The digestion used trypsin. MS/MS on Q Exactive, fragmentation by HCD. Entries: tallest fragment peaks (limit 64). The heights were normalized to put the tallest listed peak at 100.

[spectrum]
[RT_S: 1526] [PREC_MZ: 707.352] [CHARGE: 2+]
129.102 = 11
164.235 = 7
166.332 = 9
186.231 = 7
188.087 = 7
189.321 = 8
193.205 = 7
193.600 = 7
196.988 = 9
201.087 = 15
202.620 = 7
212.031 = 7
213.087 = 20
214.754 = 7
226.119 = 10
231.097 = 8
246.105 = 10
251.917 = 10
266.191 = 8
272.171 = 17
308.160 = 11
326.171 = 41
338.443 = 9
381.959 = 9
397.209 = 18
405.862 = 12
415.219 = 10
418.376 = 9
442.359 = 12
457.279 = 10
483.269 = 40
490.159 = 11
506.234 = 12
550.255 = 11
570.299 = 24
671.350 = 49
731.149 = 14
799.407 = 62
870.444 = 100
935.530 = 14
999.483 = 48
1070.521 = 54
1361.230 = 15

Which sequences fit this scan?
ETLAEAQTSPNPR
How sure: 99%
Alternative assignments: none close

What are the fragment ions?
y8: 870.444
y7: 799.407
y10: 1070.521
y6: 671.350
y9: 999.483
b3-18: 326.171
y4: 483.269
y5: 570.299
b2-18: 213.087
b4-18: 397.209
y2: 272.171
internal-AE: 201.087
b4: 415.219
b2: 231.097

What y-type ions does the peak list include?
y2, y4, y5, y6, y7, y8, y9 and y10.

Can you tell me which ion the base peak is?
m/z 870.444, ion y8, the last 8 residues (AQTSPNPR), charge 1+.

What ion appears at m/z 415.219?
That's b4 at m/z 415.219, in other words the first 4 residues (ETLA), charge 1+.